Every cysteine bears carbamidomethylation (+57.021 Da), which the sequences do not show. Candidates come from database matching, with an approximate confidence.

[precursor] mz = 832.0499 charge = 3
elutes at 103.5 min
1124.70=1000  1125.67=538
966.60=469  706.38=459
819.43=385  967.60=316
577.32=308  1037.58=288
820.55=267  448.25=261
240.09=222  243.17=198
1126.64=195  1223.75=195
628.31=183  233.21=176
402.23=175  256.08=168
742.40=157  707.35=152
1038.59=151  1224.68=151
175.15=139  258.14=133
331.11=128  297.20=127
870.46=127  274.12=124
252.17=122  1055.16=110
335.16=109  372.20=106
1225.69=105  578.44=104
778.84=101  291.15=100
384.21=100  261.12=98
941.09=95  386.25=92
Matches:
1. GSEQPAGCLENQVSAFLEEICR	secure
Monoisotopic mass: 2493.1264 Da
Precursor error: +0.6 ppm
Intensity explained: 66%
Cleavages seen: 12 of 21
Precursor neutral mass: 2493.128 Da
Cleavage: one end was not made by the enzyme
Stretches of unproven order: G1-E3, P5-Q12
Annotated peaks: 175.15 is y1; 335.16 is y2; 448.25 is y3; 577.32 is y4; 706.38 is y5; 819.43 is y6; 966.60 is y7; 1037.58 is y8; 1124.70 is y9; 1223.75 is y10; 274.12 is b3; 402.23 is b4; 256.08 is b3-18; 384.21 is b4-18; 578.44 is y4 isotope; 707.35 is y5 isotope; 967.60 is y7 isotope; 1038.59 is y8 isotope; 1125.67 is y9 isotope; 1224.68 is y10 isotope

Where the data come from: The proteins had been digested by trypsin. Fragmentation method: HCD. The fragment scans are low resolution (about ±0.5 m/z).